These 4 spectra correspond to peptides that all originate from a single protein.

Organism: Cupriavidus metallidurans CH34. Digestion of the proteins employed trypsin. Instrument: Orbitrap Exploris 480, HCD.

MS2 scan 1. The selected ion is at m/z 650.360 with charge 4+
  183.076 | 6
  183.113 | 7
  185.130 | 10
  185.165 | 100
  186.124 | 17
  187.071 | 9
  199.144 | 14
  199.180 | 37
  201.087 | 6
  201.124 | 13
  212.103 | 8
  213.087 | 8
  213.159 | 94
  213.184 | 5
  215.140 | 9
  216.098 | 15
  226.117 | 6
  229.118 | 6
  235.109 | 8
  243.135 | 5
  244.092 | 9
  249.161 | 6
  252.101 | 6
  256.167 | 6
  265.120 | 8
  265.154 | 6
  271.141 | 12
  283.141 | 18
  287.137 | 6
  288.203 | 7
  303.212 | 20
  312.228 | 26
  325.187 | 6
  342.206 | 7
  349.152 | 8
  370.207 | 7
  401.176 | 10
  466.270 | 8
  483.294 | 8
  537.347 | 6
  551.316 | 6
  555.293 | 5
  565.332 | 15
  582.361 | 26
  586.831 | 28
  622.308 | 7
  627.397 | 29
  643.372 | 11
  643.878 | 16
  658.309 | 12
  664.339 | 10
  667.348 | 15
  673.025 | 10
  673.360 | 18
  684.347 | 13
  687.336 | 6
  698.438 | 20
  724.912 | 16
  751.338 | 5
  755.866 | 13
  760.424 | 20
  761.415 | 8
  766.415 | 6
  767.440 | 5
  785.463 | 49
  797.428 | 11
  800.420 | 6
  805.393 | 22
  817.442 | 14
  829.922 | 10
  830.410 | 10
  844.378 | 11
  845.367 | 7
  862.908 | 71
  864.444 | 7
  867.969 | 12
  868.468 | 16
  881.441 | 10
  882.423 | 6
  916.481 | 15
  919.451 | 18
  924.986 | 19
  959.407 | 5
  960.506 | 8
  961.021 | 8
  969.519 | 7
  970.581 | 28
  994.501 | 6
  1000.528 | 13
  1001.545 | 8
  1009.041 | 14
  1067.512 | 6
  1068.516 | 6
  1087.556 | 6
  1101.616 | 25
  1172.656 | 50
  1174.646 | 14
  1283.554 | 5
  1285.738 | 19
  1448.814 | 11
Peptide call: VLVVGNPANTNAYIAMK[+57.0215]SAPNLKR (fairly confident)
Peak labels:
ion	m/z
y2	303.212
y5	627.397
y6	698.438
y7	785.463
y8	970.581
y9	1101.616
y9^2	551.316
y10	1172.656
y10^2	586.831
y11	1285.738
y11^2	643.372
y12	1448.814
y12^2	724.912
y13^2	760.424
y14^2	817.442
y15^2	867.969
y16^2	924.986
y17^2	960.506
y18^2	1009.041
y18^3	673.025
b2	213.159
b3	312.228
b6	582.361
y7-H2O	767.440
y16-NH3^2	916.481
y18-NH3^2	1000.528
b6-NH3	565.332
a2	185.165
internal-IA	185.130
internal-VV	199.144
internal-NP	212.103
internal-NT	216.098
internal-AY	235.109
internal-VVG	256.167
internal-VGN	271.141
internal-NPA	283.141
internal-ANT	287.137
internal-PNL	325.187
internal-NAY	349.152
internal-VVGN	370.207
internal-ANTN	401.176
y11^2 M+1	643.878
y18^3 M+1	673.360
y15^2 M+1	868.468

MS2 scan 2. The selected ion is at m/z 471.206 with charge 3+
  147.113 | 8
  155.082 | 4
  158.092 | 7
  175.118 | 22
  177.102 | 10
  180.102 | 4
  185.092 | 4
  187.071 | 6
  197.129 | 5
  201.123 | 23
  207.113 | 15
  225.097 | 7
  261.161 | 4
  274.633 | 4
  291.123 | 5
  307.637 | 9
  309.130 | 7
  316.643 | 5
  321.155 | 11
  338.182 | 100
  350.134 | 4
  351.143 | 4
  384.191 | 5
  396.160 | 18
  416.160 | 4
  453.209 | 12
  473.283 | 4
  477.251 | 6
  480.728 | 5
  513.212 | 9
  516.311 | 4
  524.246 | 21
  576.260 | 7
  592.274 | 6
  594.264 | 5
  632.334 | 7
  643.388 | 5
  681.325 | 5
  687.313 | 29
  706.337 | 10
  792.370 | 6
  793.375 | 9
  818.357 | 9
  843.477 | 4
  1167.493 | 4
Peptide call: GNHSPTMYADYR (confident)
Peak labels:
ion	m/z
y1	175.118
y2	338.182
y3	453.209
y4	524.246
y5	687.313
y6	818.357
b3	309.130
b4	396.160
b6	594.264
y1-NH3	158.092
y2-NH3	321.155
b3-H2O	291.123
b6-H2O	576.260
internal-SP	185.092
internal-AD	187.071
internal-HS	225.097
internal-YAD	350.134

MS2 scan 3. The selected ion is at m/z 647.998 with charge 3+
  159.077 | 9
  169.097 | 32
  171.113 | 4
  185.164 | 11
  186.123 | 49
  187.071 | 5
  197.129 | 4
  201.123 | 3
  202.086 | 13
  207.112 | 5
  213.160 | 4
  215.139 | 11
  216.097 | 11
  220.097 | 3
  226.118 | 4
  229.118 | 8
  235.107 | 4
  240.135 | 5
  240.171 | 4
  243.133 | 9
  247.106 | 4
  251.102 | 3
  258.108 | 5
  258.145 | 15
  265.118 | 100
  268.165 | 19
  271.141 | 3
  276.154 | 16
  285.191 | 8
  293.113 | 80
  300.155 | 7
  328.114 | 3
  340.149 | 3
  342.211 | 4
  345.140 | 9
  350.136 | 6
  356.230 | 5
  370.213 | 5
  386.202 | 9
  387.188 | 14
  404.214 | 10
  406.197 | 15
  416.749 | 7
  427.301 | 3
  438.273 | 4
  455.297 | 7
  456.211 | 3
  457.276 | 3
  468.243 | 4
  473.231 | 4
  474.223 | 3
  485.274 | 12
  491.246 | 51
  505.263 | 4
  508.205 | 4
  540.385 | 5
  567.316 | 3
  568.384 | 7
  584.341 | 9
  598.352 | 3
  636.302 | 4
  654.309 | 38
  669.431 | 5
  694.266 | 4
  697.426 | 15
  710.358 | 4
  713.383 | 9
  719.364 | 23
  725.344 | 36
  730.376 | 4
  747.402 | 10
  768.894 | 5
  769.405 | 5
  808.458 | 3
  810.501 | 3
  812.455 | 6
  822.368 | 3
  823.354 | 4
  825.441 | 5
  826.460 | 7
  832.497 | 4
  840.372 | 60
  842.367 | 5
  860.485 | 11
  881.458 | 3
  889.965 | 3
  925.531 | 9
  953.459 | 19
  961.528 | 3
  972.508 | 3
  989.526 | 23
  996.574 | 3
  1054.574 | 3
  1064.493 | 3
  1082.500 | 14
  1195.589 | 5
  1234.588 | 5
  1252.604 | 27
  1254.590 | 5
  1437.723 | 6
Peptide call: YEIVK[+57.0215]GLEIDAYSQEK (fairly confident)
Peak labels:
ion	m/z
y2	276.154
y3	404.214
y4	491.246
y5	654.309
y6	725.344
y7	840.372
y8	953.459
y9	1082.500
y10	1195.589
y11	1252.604
y12	1437.723
y12^2	719.364
y13^2	768.894
y14^2	825.441
y15^2	889.965
b2	293.113
b3	406.197
b4	505.263
b6	747.402
b7	860.485
b8	989.526
y2-H2O	258.145
y3-H2O	386.202
y3-NH3	387.188
y4-H2O	473.231
y4-NH3	474.223
y5-H2O	636.302
y7-H2O	822.368
y7-NH3	823.354
y9-H2O	1064.493
y11-H2O	1234.588
y12-H2O^2	710.358
y15-NH3^2	881.458
b6-NH3	730.376
b8-NH3	972.508
a2	265.118
a7	832.497
a8	961.528
internal-DA-CO	159.077
internal-GL	171.113
internal-IV-CO	185.164
internal-DA	187.071
internal-ID-CO	201.123
internal-AY-CO	207.112
internal-IV	213.160
internal-EI-CO	215.139
internal-SQ	216.097
internal-ID	229.118
internal-AY	235.107
internal-EI	243.133
internal-YS	251.102
internal-QE	258.108
internal-VK[+57.0215]	285.191
internal-GLE	300.155
internal-VK[+57.0215]G	342.211
internal-SQE	345.140
internal-DAY	350.136
internal-K[+57.0215]GL	356.230
internal-IVK[+57.0215]G	455.297
internal-K[+57.0215]GLE	485.274
internal-YSQE	508.205

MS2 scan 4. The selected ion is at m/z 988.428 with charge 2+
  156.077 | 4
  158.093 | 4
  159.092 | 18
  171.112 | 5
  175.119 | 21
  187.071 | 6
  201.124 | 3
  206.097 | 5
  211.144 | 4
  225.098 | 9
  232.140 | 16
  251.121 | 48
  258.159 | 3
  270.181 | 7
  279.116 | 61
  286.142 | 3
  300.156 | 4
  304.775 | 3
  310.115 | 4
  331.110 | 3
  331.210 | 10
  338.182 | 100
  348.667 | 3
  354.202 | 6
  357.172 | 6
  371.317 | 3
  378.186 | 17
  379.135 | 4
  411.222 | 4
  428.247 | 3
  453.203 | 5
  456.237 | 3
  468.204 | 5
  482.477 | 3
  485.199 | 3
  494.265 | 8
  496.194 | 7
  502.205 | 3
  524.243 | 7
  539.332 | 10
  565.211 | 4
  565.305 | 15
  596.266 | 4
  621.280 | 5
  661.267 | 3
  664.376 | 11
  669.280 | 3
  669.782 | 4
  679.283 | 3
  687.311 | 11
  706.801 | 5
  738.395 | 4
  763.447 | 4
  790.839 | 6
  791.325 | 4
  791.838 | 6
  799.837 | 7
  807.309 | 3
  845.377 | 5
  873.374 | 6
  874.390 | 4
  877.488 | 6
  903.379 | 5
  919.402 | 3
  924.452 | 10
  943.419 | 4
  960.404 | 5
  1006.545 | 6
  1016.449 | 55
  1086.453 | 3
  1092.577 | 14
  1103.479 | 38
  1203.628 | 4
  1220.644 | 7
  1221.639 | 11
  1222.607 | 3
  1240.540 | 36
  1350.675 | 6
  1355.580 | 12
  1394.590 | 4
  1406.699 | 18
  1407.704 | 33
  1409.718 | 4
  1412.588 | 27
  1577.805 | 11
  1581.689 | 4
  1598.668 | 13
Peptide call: MFVWGN[+0.9840]HSPTMYADYR (confident)
Peak labels:
ion	m/z
y1	175.119
y2	338.182
y3	453.203
y4	524.243
y5	687.311
y7	919.402
y8	1016.449
y9	1103.479
y10	1240.540
y11	1355.580
y12	1412.588
y12^2	706.801
y13	1598.668
y13^2	799.837
b2	279.116
b3	378.186
b5	621.280
b7	873.374
b8	960.404
y1-NH3	158.093
y9-NH3	1086.453
y11-H2O^2	669.280
y11-NH3^2	669.782
y12-H2O	1394.590
y13-H2O^2	790.839
y13-NH3^2	791.325
a2	251.121
a7	845.377
internal-AD	187.071
internal-HS	225.098
internal-GN[+0.9840]H	310.115
internal-WGN[+0.9840]H	496.194
Imm-W	159.092

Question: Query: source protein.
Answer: Malate dehydrogenase (mdh, Q1LKG0).

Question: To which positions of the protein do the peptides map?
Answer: VLVVGNPANTNAYIAMKSAPNLKR (127-150), MFVWGNHSPTMYADYR (182-197), GNHSPTMYADYR (186-197), YEIVKGLEIDAYSQEK (292-307).

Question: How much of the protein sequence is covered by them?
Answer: The peptides include 56 of the 327 residues of the protein (17%).